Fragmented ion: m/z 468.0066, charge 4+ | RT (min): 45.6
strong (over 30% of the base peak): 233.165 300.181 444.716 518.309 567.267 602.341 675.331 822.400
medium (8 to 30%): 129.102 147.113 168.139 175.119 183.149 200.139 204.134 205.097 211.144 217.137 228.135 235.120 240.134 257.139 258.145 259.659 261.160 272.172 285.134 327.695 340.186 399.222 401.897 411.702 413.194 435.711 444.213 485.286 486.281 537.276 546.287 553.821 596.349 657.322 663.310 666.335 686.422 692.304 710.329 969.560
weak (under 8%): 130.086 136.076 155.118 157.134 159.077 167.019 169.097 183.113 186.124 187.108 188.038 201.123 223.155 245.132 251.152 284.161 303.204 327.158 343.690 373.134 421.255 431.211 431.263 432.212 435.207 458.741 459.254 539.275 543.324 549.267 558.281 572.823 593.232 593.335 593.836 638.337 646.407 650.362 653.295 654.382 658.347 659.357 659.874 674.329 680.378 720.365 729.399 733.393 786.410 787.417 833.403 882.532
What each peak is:
| m/z | ion |
|---|---|
| 175.119 | y1 |
| 257.139 | a2 |
| 259.659 | y4(2+) |
| 285.134 | b2 |
| 401.897 | y10(3+) |
| 413.194 | b4 |
| 421.255 | y3 |
| 485.286 | y8(2+) |
| 486.281 | y13(3+) |
| 518.309 | y4 |
| 539.275 | a6 |
| 553.821 | y9(2+) |
| 558.281 | int(PHSHV) |
| 567.267 | b6 |
| 593.335 | y10-H2O(2+) |
| 593.836 | y10-NH3(2+) |
| 602.341 | y10(2+) |
| 638.337 | a7 |
| 646.407 | y5 |
| 666.335 | b7 |
| 680.378 | y12(2+) |
| 882.532 | y7 |
| 969.560 | y8 |
Possible sequences: {"HFGAPGVPHSHVKPFVR": 0.99}
Mods: none; Elemental formula: C88H129N27O19; Mass error: +0.8 ppm; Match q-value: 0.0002; Organism: Pristionchus pacificus; Precursor neutral mass: 1867.997 Da; Order not shown by the fragments: H1-F2, G3-A4, H11-V12, F15-V16

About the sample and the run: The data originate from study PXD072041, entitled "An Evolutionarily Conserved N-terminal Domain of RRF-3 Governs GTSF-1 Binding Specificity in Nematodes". Species in the dataset: Caenorhabditis briggsae and Pristionchus pacificus. The proteins underwent trypsin digestion. The fragmentation method was HCD, and the measurements were made on Q Exactive Plus.